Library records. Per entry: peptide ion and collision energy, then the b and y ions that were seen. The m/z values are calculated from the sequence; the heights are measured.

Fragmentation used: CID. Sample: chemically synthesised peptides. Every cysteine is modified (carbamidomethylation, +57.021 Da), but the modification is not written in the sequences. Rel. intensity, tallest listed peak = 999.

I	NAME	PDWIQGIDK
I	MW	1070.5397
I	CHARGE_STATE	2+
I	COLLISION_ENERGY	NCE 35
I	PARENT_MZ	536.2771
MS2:
{213.087, 299} [b2], {216.626, 2} [y4++], {262.140, 114} [y2], {337.198, 3} [y6++], {375.224, 26} [y3], {399.166, 332} [b3]
{430.237, 30} [y7++], {432.245, 382} [y4], {487.751, 5} [y8++], {512.250, 166} [b4], {560.304, 358} [y5], {640.309, 128} [b5]
{673.388, 420} [y6], {697.330, 32} [b6], {810.414, 111} [b7], {859.467, 999} [y7], {925.441, 222} [b8], {974.494, 328} [y8]
END

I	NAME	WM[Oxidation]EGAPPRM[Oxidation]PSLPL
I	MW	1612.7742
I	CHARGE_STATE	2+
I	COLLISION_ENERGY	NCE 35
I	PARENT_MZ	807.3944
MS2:
{229.155, 58} [y2], {334.122, 62} [b2], {342.239, 48} [y3], {415.234, 27} [y7++], {429.271, 3} [y4], {463.165, 58} [b3]
{471.219, 15} [b8++], {512.286, 51} [y9++], {520.186, 39} [b4], {526.324, 81} [y5], {544.736, 25} [b9++], {576.316, 265} [y11++]
{591.223, 339} [b5], {593.263, 61} [b10++], {688.276, 112} [b6], {693.321, 841} [b12++], {714.355, 173} [y13++], {741.847, 250} [b13++]
{785.329, 231} [b7], {829.460, 34} [y7], {926.513, 49} [y8], {941.430, 72} [b8], {1023.566, 999} [y9], {1088.465, 128} [b9]
{1094.603, 28} [y10], {1151.624, 74} [y11], {1185.518, 15} [b10], {1272.550, 76} [b11], {1280.667, 144} [y12], {1385.634, 626} [b12]
{1427.702, 6} [y13]
END

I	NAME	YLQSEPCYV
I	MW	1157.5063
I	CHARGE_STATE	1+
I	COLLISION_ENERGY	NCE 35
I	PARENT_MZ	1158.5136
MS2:
{405.213, 15} [b3], {441.180, 16} [y3], {492.245, 8} [b4], {538.233, 999} [y4], {621.288, 77} [b5], {667.276, 25} [y5]
{718.341, 24} [b6], {754.308, 46} [y6], {878.371, 47} [b7], {882.366, 72} [y7], {995.450, 4} [y8], {1041.435, 266} [b8]
END

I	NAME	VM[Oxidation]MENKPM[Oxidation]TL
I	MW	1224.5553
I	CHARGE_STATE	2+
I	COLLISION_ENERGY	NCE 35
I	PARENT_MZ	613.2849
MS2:
{233.150, 111} [y2], {247.111, 250} [b2], {303.170, 1} [y5++], {360.191, 13} [y6++], {375.170, 24} [b6++], {378.152, 144} [b3]
{380.185, 7} [y3], {424.713, 6} [y7++], {477.238, 245} [y4], {490.233, 40} [y8++], {497.214, 80} [b8++], {507.194, 265} [b4]
{547.738, 737} [b9++], {563.751, 351} [y9++], {621.237, 98} [b5], {719.376, 305} [y6], {749.332, 195} [b6], {846.385, 21} [b7]
{848.418, 242} [y7], {979.459, 999} [y8], {993.420, 197} [b8], {1094.468, 12} [b9], {1126.494, 2} [y9]
END

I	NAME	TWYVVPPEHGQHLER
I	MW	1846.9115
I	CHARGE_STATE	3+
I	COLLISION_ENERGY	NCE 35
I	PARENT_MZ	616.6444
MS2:
{175.119, 1} [y1], {209.126, 1} [y3++], {288.134, 167} [b2], {304.162, 2} [y2], {370.196, 2} [y6++], {417.246, 1} [y3]
{438.725, 3} [y7++], {451.198, 66} [b3], {503.247, 10} [y8++], {550.266, 72} [b4], {554.305, 1} [y4], {555.274, 8} [b9++]
{600.299, 452} [y10++], {649.334, 194} [b5], {649.834, 194} [y11++], {682.363, 1} [y5], {699.368, 235} [y12++], {716.344, 1} [b12++]
{739.385, 4} [y6], {746.387, 3} [b6], {780.900, 999} [y13++], {837.407, 2} [b14++], {843.440, 2} [b7], {876.443, 4} [y7]
{972.483, 3} [b8], {1005.486, 3} [y8], {1102.539, 3} [y9], {1199.592, 2} [y10]
END